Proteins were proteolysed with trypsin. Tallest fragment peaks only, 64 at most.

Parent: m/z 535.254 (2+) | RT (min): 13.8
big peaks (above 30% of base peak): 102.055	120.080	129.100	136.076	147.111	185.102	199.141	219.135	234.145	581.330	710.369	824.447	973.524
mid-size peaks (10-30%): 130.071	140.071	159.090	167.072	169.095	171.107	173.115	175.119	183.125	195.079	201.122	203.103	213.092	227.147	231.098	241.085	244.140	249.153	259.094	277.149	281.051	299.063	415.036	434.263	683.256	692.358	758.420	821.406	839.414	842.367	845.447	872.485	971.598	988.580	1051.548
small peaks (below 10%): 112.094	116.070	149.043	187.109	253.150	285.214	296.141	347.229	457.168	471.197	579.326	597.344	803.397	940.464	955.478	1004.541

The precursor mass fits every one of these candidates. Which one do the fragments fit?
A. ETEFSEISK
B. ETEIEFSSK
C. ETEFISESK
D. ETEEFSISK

ETEEFSISK, option D. Matching b and y ions: 7 for A, 6 for B, 6 for C and 9 for D.

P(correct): 0.99
Ion assignments:
a1: 102.055
Imm-F: 120.080
y1: 147.111
a2: 203.103
b2: 231.098
y2: 234.145
y3: 347.229
y4: 434.263
y5: 581.330
y6-H2O: 692.358
y6: 710.369
y7-H2O: 821.406
y7: 839.414
y8: 940.464